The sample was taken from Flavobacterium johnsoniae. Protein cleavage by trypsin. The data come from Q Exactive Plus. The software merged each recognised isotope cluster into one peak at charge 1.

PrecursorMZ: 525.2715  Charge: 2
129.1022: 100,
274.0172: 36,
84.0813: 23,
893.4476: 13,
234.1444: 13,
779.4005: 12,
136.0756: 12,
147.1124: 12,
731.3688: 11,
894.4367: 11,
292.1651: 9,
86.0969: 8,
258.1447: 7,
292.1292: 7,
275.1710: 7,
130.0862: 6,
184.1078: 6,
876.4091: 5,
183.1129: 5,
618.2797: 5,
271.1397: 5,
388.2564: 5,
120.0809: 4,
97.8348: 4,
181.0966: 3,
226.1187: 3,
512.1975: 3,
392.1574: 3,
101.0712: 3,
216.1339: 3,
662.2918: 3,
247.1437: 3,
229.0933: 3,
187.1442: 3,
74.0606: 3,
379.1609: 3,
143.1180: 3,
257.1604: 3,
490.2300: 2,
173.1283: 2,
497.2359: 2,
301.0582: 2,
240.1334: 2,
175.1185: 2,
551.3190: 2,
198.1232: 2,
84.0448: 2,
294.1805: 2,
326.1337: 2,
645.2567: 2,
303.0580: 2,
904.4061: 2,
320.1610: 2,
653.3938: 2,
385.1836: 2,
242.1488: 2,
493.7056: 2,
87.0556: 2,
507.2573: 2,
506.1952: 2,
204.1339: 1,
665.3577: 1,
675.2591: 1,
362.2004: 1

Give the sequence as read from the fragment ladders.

A neutral mass of 1048.528 Da follows from the precursor at m/z 525.2715 with charge 2+.

In the y series, reading runs from the C-terminus and begins at water plus a proton (19.018):
y1 147.1124: +128.0946 = K
y2 275.1710: +128.0586 = Q
y3 388.2564: +113.0854 = L/I
y4 551.3190: +163.0626 = Y
y5 665.3577: +114.0387 = N
y6 779.4005: +114.0428 = N
y7 893.4476: +114.0471 = N
Remainder from the last y ion to MH+: 156.09 = V with the terminal +57.02

b ladder, starting at 1.007 for a proton, read from the N-terminus:
b2 271.1397: +270.1324 = possibly N + R (order not shown)
b3 385.1836: +114.0439 = N
b5 662.2918: +277.1082 = possibly N + Y (order not shown)
Remainder from the last b ion to MH+ minus water: 369.23 = a stretch of undetermined residues

Matched to (+57.02)-VNNNYIQK, 1048.530 Da calc. The masses do not tell L from I, so that choice is not read from the ladders.

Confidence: fairly high, 90%
Identified fragments: 147.1124 = y1, 275.1710 = y2, 388.2564 = y3, 551.3190 = y4, 665.3577 = y5, 779.4005 = y6, 893.4476 = y7, 271.1397 = b2, 385.1836 = b3, 662.2918 = b5, 130.0862 = y1-NH3, 257.1604 = y2-H2O, 258.1447 = y2-NH3, 876.4091 = y7-NH3, 645.2567 = b5-NH3, 129.1022 = a1, 229.0933 = internal-NN, 242.1488 = internal-IQ, 392.1574 = internal-NNY, 506.1952 = internal-NNNY, 84.0448 = Imm-Q-NH3, 84.0813 = Imm-K-NH3, 86.0969 = Imm-L/I, 87.0556 = Imm-N, 101.0712 = Imm-Q, 136.0756 = Imm-Y